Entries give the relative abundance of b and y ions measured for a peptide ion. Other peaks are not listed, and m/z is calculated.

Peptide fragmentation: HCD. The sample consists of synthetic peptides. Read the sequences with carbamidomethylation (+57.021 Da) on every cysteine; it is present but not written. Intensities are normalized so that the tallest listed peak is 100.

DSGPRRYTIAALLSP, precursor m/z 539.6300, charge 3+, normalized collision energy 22
116.071 33 y1
203.103 19 y2
316.187 1 y3
559.291 1 b10 2+
594.810 2 b11 2+
651.352 16 b12 2+
707.894 60 b13 2+
751.410 100 b14 2+

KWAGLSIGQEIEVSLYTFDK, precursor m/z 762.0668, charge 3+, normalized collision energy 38
147.113 62 y1
158.094 3 b2 2+
262.140 59 y2
315.182 4 b2
386.219 19 b3
409.208 79 y3
443.240 6 b4
510.256 100 y4
535.785 14 b10 2+
556.324 41 b5
643.356 42 b6
673.319 84 y5
736.369 7 y12 2+
756.440 44 b7
786.403 34 y6
813.462 25 b8
873.435 84 y7
941.520 33 b9
972.504 45 y8
1070.563 58 b10
1101.546 40 y9
1183.647 6 b11
1214.630 13 y10

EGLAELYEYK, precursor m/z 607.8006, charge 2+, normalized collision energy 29
147.113 16 y1
187.071 41 b2
300.155 23 b3
310.176 62 y2
358.187 1 y5 2+
371.193 6 b4
439.219 25 y3
458.227 2 y7 2+
500.235 3 b5
514.769 2 y8 2+
602.282 70 y4
613.319 1 b6
715.366 98 y5
776.383 1 b7
844.409 98 y6
905.425 1 b8
915.446 100 y7
1028.530 11 y8
1085.551 9 y9

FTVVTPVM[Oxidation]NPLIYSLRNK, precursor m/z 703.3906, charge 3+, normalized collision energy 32
147.113 4 y1
249.123 30 b2
261.156 4 y2
348.192 13 b3
417.257 6 y3
447.260 6 b4
447.264 6 y7 2+
530.341 3 y4
548.308 4 b5
552.332 6 y9 2+
609.354 3 y10 2+
617.373 18 y5
682.871 15 y11 2+
732.406 7 y12 2+
780.436 39 y6
780.932 100 y13 2+
831.456 55 y14 2+
880.990 9 y15 2+
893.520 19 y7
930.524 6 y16 2+
1006.604 6 y8
1103.657 45 y9
1217.700 22 y10
1364.735 8 y11
1463.804 3 y12
1560.857 3 y13

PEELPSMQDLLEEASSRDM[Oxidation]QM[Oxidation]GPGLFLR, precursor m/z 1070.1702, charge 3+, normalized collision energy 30
175.119 5 y1
227.103 37 b2
356.145 95 b3
469.229 62 b4
566.282 4 b5
759.451 2 y7
849.409 3 y15 2+
912.413 2 b8
913.930 3 y16 2+
978.451 3 y17 2+
1034.545 2 y9
1034.993 5 y18 2+
1091.535 5 y19 2+
1149.049 6 y20 2+
1181.581 6 y10
1213.078 6 y21 2+
1278.598 4 y22 2+
1296.608 3 y11
1322.114 6 y23 2+
1370.641 100 y24 2+
1427.183 8 y25 2+
1491.704 7 y26 2+
1556.225 3 y27 2+

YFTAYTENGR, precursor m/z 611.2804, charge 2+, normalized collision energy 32
175.119 4 y1
232.140 3 y2
288.640 1 y5 2+
311.139 32 b2
346.183 13 y3
370.172 3 y6 2+
405.691 1 y7 2+
412.187 11 b3
456.215 1 y8 2+
475.226 13 y4
483.224 2 b4
529.749 1 y9 2+
576.274 43 y5
646.287 1 b5
739.337 65 y6
810.374 46 y7
876.377 1 b7
911.422 100 y8
1058.490 10 y9

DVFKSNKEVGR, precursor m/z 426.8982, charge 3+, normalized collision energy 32
175.119 21 y1
215.103 20 b2
232.140 19 y2
294.677 4 y5 2+
331.209 54 y3
395.214 17 y7 2+
459.262 45 y8 2+
460.251 57 y4
474.743 5 b8 2+
524.277 25 b9 2+
532.796 100 y9 2+
582.330 3 y10 2+
588.346 15 y5
702.389 20 y6
789.421 92 y7
917.516 4 y8

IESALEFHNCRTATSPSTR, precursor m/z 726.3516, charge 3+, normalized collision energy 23
243.134 34 b2
330.166 7 b3
401.203 13 b4
514.287 4 b5
625.799 28 y11 2+
679.320 7 b11 2+
694.328 28 y12 2+
767.863 40 y13 2+
832.384 63 y14 2+
888.926 45 y15 2+
924.445 12 y16 2+
967.961 100 y17 2+
1032.482 16 y18 2+

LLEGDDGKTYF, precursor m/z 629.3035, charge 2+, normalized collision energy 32
166.086 41 y1
227.175 100 b2
329.150 14 y2
356.218 8 b3
413.239 1 b4
430.197 3 y3
465.232 1 b9 2+
516.219 1 y9 2+
528.266 2 b5
558.292 10 y4
572.761 2 y10 2+
615.314 23 y5
643.293 2 b6
700.315 1 b7
730.341 16 y6
828.410 3 b8
845.368 7 y7
902.389 41 y8
929.457 11 b9
1031.432 52 y9
1092.521 3 b10
1144.516 10 y10